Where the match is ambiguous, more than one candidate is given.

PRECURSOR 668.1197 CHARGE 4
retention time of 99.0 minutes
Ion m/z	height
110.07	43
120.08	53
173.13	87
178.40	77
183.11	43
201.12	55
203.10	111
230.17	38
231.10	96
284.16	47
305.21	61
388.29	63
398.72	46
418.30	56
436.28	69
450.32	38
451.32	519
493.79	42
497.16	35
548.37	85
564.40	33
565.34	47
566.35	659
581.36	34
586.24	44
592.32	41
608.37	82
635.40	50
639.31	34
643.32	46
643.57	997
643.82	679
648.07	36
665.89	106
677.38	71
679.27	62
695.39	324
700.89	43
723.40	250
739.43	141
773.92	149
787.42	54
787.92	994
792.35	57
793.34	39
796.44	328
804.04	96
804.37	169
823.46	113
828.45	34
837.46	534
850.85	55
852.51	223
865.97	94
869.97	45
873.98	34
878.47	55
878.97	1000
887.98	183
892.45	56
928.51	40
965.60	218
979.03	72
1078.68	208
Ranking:
1. [+304.2071]-IYSALILHDDEVTVTEDK[+304.2071], probability 99%
Monoisotopic mass: 2668.4457 Da
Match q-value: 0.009
From protein: Large ribosomal subunit protein P1 (RPLP1, P05386)
Organism: Homo sapiens
Measured neutral mass: 2668.450 Da
Peptide ends: one end was not made by the enzyme
Order taken from the database: S3-A4
What each peak is: 451.32 is y1, 566.35 is y2, 695.39 is y3, 796.44 is y4, 398.72 is y4^2, 418.30 is b1, 581.36 is b2, 739.43 is b4, 852.51 is b5, 965.60 is b6, 1078.68 is b7, 608.37 is b8^2, 665.89 is b9^2, 723.40 is b10^2, 787.92 is b11^2, 837.46 is b12^2, 887.98 is b13^2, 677.38 is y3-H2O, 878.47 is y5-NH3, 828.45 is b12-H2O^2, 878.97 is b13-H2O^2, 928.51 is b14-H2O^2, 979.03 is b15-H2O^2, 173.13 is internal VT-CO, 183.11 is internal VT-H2O, 201.12 is internal VT, 203.10 is internal TE-CO, 231.10 is internal TE, 497.16 is internal HDDE, 110.07 is imm. H, 305.21 is cleaved tag

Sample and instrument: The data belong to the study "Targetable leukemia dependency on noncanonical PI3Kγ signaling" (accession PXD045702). Sample organism: Homo sapiens. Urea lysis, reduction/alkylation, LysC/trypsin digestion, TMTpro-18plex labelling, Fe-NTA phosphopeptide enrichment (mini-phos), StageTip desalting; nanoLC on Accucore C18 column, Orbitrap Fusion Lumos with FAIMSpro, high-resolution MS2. Recorded for this sample: extract: phosphopeptide enrichment (Fe-NTA). Digestion enzyme: trypsin. Fragment spectra were generated by HCD and measured on Orbitrap Fusion Lumos.